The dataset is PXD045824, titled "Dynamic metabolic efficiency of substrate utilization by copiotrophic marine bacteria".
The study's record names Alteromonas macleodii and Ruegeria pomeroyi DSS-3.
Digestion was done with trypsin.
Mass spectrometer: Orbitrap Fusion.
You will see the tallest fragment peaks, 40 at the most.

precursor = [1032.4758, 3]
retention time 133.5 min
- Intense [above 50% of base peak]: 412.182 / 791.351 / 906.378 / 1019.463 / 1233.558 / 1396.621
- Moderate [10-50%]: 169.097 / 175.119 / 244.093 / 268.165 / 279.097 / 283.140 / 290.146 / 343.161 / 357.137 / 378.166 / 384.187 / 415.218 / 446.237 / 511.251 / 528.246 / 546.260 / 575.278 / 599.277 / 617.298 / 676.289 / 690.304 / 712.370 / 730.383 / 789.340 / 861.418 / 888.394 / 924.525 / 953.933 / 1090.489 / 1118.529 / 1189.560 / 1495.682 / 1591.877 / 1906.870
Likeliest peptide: ATLEMALMGDGVPANEVYDVLDTDEGVDR, very high
Modified residues: none
Theoretical neutral mass: 3094.4111 Da
Protein: Polyamine ABC trasnporter, periplasmic polyamine-binding protein (SPO3473, Q5LMT9)
Protein positions: 170-198
Protein's organism: Ruegeria pomeroyi
Observed mass: 3094.406 Da
Fragment assignments:
ion	m/z
internal-PA	169.10
y1	175.12
internal-NE	244.09
b3-H2O	268.17
internal-YD	279.10
internal-PAN	283.14
y2	290.15
internal-NEV	343.16
internal-VYD	378.17
internal-PANE	412.18
b4	415.22
y4	446.24
internal-PANEV	511.25
b5-H2O	528.25
b5	546.26
y5	575.28
b6	617.30
y6	690.30
b7-H2O	712.37
b7	730.38
y7	791.35
b8	861.42
y8	906.38
y17²⁺	953.93
y9	1019.46
b11	1090.49
y10	1118.53
b12	1189.56
y11	1233.56
y12	1396.62
y13	1495.68
y17	1906.87